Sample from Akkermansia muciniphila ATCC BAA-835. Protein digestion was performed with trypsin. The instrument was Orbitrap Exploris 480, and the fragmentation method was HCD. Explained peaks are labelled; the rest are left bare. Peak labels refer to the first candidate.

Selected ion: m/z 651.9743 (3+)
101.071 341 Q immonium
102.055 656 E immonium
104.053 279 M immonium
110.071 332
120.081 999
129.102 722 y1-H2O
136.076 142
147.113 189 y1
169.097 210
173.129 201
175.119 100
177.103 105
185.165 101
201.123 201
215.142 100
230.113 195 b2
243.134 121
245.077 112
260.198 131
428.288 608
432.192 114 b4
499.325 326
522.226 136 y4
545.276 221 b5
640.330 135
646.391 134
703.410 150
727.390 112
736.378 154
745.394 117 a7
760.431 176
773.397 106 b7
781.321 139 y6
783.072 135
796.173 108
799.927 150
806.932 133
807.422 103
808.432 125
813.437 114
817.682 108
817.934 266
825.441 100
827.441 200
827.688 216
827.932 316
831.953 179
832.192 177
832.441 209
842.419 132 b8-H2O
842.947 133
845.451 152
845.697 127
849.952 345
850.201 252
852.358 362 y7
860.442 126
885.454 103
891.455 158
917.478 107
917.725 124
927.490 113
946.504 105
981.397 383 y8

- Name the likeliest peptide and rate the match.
  * TQMALVESIEAQMDEMK 0.99

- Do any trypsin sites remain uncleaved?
  No missed sites.

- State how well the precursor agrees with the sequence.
  Theoretical m/z = 651.9704, thus error = +6.0 ppm.

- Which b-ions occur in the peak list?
  b2, b4, b5 and b7.

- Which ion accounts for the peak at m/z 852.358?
  It is y7 at m/z 852.358: the last 7 residues (AQMDEMK), charge 1+.